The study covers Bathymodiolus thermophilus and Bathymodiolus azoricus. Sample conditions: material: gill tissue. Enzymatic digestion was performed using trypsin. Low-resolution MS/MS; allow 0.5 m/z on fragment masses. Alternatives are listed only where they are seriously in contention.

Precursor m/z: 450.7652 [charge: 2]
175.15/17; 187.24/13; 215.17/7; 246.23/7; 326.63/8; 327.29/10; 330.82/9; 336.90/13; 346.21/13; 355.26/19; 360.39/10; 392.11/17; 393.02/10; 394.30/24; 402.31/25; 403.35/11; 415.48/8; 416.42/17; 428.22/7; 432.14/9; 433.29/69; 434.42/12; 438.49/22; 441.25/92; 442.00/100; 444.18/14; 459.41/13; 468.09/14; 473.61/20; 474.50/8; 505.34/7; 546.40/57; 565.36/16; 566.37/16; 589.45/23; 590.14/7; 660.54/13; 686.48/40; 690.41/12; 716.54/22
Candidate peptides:
#1 LAGIISGNR: 0.98
Mods: none; Elemental formula: C38H69N13O12; Monoisotopic mass: 899.5189 Da; Mass error: -3.3 ppm; Backbone bonds with an ion: 6 of 8; Observed mass: 899.516 Da; Order not shown by the fragments: G3-I4, G7-N8
Fragment matches:
175.15/17 <y1>; 187.24/13 <?>; 215.17/7 <?>; 246.23/7 <?>; 326.63/8 <?>; 327.29/10 <?>; 330.82/9 <?>; 336.90/13 <?>; 346.21/13 <y3>; 355.26/19 <b4>; 360.39/10 <?>; 392.11/17 <?>; 393.02/10 <?>; 394.30/24 <y8(2+)>; 402.31/25 <?>; 403.35/11 <?>; 415.48/8 <?>; 416.42/17 <?>; 428.22/7 <?>; 432.14/9 <?>; 433.29/69 <y4>; 434.42/12 <y4 isotope>; 438.49/22 <?>; 441.25/92 <?>; 442.00/100 <p-H2O(2+)>; 444.18/14 <?>; 459.41/13 <?>; 468.09/14 <?>; 473.61/20 <?>; 474.50/8 <?>; 505.34/7 <?>; 546.40/57 <y5>; 565.36/16 <?>; 566.37/16 <?>; 589.45/23 <?>; 590.14/7 <?>; 660.54/13 <?>; 686.48/40 <?>; 690.41/12 <?>; 716.54/22 <y7>